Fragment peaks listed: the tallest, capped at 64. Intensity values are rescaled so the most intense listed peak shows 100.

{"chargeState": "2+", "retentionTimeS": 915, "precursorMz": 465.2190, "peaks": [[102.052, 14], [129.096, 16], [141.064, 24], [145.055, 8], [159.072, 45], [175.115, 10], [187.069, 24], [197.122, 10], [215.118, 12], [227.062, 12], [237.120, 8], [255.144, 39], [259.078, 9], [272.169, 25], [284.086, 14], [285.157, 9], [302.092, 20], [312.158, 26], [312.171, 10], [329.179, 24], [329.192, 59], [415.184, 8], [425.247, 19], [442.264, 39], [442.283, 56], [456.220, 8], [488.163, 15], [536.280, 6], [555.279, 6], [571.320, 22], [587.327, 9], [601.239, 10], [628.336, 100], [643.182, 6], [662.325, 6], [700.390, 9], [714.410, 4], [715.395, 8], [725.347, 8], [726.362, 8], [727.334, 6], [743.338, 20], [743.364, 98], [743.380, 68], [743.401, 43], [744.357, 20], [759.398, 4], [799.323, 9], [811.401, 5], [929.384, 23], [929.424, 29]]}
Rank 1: GEDGEIGPR (almost certain, 99%)
Modifications: none; Monoisotopic mass: 928.4250 Da; Explained intensity: 56%; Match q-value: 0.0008; Protein match: Collagen alpha-1(XI) chain (Col11a1, Q61245); Position in protein: 632-640; Neutral mass: 928.423 Da; Order not shown by the fragments: G1-E2
What each peak is:
628.336 y6
743.364 y7
329.192 y3
442.283 y4
159.072 a2
255.144 y2-NH3
929.424 precursor
272.169 y2
187.069 b2
571.320 y5
302.092 b3
425.247 y4-NH3
488.163 b5
284.086 b3-H2O
312.171 y3-NH3
175.115 y1
601.239 b6
456.220 precursor-H2O²⁺
725.347 y7-H2O

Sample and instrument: The sample analysed here came from Mus musculus. Recorded for this sample: strain: C57BL/6J; material: periodontal ligament, mesial side (compression); treatment: none (contralateral control molar); time: 14 days. The peptides result from digestion with trypsin. The peptides were measured on TripleTOF 5600.